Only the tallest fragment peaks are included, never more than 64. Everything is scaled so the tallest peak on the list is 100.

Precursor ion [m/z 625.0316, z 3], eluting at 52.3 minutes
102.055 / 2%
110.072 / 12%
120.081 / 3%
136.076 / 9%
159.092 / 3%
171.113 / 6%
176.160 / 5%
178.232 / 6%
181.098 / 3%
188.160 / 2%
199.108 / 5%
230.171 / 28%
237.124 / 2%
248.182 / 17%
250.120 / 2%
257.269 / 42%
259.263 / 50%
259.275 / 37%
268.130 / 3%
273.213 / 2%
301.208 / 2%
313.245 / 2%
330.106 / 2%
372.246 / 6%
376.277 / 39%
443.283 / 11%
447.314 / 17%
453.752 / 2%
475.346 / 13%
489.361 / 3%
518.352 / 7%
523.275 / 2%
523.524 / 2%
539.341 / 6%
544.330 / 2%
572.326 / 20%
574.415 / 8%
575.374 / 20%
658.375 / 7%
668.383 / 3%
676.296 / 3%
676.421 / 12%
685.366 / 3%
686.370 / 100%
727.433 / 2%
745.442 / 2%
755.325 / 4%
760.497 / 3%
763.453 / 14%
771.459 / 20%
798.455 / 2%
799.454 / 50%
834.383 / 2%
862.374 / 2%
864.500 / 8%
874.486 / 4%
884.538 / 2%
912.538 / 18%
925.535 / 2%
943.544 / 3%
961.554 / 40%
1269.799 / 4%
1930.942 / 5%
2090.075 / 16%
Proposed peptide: [TMT6plex]-AAAENIIPTSTGAAK[TMT6plex]
Probability: 0.99
Alternatives: none
Modified residues: a TMT 6/10/11-plex tag on the N-terminus and a TMT 6/10/11-plex tag on K15
Formula: C76[13C]8H143N19[15N]2O26
Calculated monoisotopic mass: 1872.0722 Da
Error: +0.4 ppm
Cleavages seen: 14 of 14
Measured neutral mass: 1872.073 Da
Order not shown by the fragments: none
Fragment assignments: immonium E = 102.055; internal PT-CO = 171.113; internal PT-H2O = 181.098; internal PT = 199.108; cleaved tag = 230.171; a1 = 273.213; b1 = 301.208; b2 = 372.246; y1 = 376.277; b3 = 443.283; y2 = 447.314; y3 = 518.352; a4 = 544.330; b4 = 572.326; y4 = 575.374; a5 = 658.375; y5 = 676.421; b5 = 686.370; y6-H2O = 745.442; y6 = 763.453; a6 = 771.459; b6 = 799.454; y7 = 864.500; a7 = 884.538; b7 = 912.538; y8-H2O = 943.544; y8 = 961.554

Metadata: The sample was obtained from Bacillus subtilis PY79. Conditions of this sample: strain: PY79; material: mature spores; extract: high pH reversed-phase peptide fraction; fraction: 4. Cleaved with trypsin. Data were collected on Orbitrap Fusion.